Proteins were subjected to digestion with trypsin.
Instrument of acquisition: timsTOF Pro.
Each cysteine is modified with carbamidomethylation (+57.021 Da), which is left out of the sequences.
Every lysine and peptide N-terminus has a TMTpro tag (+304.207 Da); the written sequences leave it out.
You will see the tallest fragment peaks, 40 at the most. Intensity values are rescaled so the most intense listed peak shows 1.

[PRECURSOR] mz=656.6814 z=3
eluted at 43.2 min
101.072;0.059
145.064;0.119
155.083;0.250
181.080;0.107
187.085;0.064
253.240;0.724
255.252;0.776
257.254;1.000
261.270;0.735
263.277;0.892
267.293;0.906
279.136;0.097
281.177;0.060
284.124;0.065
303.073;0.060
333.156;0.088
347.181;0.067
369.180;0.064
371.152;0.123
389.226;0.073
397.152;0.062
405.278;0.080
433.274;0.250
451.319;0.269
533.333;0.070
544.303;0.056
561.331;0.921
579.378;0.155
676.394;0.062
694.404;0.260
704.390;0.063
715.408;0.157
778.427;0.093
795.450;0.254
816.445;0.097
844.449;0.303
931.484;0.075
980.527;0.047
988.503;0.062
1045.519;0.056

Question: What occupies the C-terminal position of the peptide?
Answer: Lysine, symbol K.

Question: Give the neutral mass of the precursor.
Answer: 1967.022 Da, i.e. (m/z − 1.00728) × 3.

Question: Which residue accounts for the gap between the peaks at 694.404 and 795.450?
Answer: The gap is 101.046, which matches threonine (T), residue mass 101.048.

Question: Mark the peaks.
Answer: 561.331 [b(2)] | 844.449 [b(5)] | 451.319 [y(1)] | 694.404 [y(3)] | 795.450 [y(4)] | 433.274 [b(1)] | 715.408 [b(4)] | 579.378 [y(2)] | 778.427 [y(4)-NH3] | 405.278 [a(1)] | 931.484 [b(6)] | 389.226 [y(4)-H2O++] | 533.333 [a(2)] | 284.124 [internal PGE] | 676.394 [y(3)-H2O] | 988.503 [b(7)] | 101.072 [imm Q] | 1045.519 [b(8)] | 544.303 [b(2)-NH3] | 980.527 [y(6)]

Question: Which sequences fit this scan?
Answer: QQPGESGGQTDQK
Confidence: secure, 99%
Lower-ranked matches: none close

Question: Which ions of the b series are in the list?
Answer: b1, b2, b4, b5, b6, b7 and b8.

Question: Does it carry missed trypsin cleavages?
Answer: Missed cleavages: none.

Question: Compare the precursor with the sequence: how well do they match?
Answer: The mass error is +0.9 ppm, as the calculated m/z is 656.6808.